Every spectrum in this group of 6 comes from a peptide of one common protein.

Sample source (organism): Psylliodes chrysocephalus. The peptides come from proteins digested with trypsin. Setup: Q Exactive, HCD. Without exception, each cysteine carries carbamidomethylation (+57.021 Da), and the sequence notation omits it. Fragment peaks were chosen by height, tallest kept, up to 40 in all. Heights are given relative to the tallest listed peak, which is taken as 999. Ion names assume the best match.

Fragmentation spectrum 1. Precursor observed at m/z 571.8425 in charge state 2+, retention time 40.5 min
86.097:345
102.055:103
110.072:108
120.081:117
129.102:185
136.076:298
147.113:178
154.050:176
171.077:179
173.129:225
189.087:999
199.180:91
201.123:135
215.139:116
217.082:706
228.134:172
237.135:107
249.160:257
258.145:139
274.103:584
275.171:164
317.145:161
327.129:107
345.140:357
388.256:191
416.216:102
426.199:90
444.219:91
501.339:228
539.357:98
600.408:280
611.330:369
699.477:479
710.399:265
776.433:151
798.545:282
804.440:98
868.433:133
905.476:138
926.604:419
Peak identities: 147.113 [y1], 275.171 [y2], 388.256 [y3], 501.339 [y4], 600.408 [y5], 699.477 [y6], 798.545 [y7], 926.604 [y9], 217.082 [b2], 274.103 [b3], 345.140 [b4], 129.102 [y1-H2O], 258.145 [y2-NH3], 327.129 [b4-H2O], 426.199 [b5-H2O], 189.087 [a2], 317.145 [a4], 228.134 [int(GAV)], 86.097 [L/I immonium], 102.055 [E immonium]
Best match: SEGAVVVLLQK - 99%

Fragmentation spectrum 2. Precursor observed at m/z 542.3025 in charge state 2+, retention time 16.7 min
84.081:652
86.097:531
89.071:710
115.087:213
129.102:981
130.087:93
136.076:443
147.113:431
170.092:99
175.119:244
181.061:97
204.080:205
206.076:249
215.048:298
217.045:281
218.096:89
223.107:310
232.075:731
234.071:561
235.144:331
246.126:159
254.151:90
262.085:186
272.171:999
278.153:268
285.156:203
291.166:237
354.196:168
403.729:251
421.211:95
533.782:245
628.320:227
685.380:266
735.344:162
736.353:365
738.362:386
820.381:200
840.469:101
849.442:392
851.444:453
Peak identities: 147.113 [y1], 278.153 [y2], 628.320 [y5], 840.469 [y7], 354.196 [b6++], 403.729 [b7++], 129.102 [y1-H2O], 130.087 [y1-NH3], 84.081 [K-NH3 immonium], 86.097 [L/I immonium]
Best match: KDLVHNVMK - 99%

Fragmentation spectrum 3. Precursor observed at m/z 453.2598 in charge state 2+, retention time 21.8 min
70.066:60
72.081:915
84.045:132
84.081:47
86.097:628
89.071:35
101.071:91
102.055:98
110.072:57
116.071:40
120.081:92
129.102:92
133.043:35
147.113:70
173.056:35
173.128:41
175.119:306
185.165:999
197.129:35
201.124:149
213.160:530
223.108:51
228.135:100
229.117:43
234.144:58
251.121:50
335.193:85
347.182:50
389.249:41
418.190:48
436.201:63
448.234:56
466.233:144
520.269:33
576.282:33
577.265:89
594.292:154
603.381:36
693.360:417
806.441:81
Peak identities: 147.113 [y1], 234.144 [y2], 335.193 [y3], 466.233 [y4], 594.292 [y5], 693.360 [y6], 347.182 [y6++], 806.441 [y7], 213.160 [b2], 129.102 [y1-H2O], 576.282 [y5-H2O], 577.265 [y5-NH3], 185.165 [a2], 228.135 [int(VQ)], 72.081 [V immonium], 84.045 [Q-NH3 immonium], 84.081 [K-NH3 immonium], 86.097 [L/I immonium], 101.071 [Q immonium]
Best match: VLVQMTSK - 99%

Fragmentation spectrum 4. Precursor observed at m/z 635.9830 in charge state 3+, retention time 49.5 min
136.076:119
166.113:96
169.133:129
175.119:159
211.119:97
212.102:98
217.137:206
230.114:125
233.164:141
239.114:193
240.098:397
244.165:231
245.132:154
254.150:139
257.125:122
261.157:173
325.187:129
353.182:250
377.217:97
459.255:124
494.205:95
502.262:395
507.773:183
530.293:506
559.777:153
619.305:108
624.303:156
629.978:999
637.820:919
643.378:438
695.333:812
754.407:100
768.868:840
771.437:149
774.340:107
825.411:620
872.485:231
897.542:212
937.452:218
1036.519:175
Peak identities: 175.119 [y1], 166.113 [y2++], 502.262 [y8++], 559.777 [y9++], 637.820 [y11++], 695.333 [y12++], 768.868 [y13++], 825.411 [y14++], 257.125 [b2], 774.340 [y6-NH3], 239.114 [b2-H2O], 240.098 [b2-NH3], 353.182 [b3-NH3], 629.978 [precursor-H2O+++]
Best match: QQLFDGVDLVTDDERR - 99%

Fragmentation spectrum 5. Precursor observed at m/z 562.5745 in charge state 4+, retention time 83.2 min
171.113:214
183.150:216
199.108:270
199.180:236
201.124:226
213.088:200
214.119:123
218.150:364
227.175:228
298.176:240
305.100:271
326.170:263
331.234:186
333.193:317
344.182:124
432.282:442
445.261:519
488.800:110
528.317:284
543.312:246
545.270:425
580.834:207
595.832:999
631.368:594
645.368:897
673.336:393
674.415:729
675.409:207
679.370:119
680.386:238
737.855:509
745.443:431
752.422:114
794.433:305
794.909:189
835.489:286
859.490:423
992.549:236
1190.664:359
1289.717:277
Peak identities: 218.150 [y2], 331.234 [y3], 432.282 [y4], 674.415 [y6], 745.443 [y7], 859.490 [y8], 199.108 [b2], 298.176 [b3], 1190.664 [b11], 595.832 [b11++], 1289.717 [b12], 645.368 [b12++], 201.124 [y2-NH3], 543.312 [y5-H2O], 171.113 [a2], 214.119 [int(VN)], 326.170 [int(LET-H2O)], 344.182 [int(LET)]
Best match: TPVFVLHPIEGVVNALETLAK - 99%

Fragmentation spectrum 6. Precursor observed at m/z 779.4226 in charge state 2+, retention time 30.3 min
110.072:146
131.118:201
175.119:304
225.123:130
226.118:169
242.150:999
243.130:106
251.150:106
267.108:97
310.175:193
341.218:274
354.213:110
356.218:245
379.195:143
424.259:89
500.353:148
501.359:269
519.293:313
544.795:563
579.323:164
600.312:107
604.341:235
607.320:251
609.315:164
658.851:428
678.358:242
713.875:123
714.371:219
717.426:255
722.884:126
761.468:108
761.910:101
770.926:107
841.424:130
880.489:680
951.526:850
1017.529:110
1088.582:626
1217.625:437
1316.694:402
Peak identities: 175.119 [y1], 604.341 [y5], 717.426 [y6], 880.489 [y7], 951.526 [y8], 1088.582 [y9], 544.795 [y9++], 1217.625 [y10], 609.315 [y10++], 1316.694 [y11], 658.851 [y11++], 722.884 [y12++], 242.150 [b2], 341.218 [b3], 607.320 [b5], 678.358 [b6], 841.424 [b7], 600.312 [y10-H2O++], 713.875 [y12-H2O++], 714.371 [y12-NH3++], 225.123 [b2-NH3], 579.323 [a5], 267.108 [int(EH)], 110.072 [H immonium]
Best match: LQVEHAYINTITR - 99%

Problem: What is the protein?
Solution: Fatty acid synthase (PSYICH_LOCUS15116, A0A9P0DBQ1).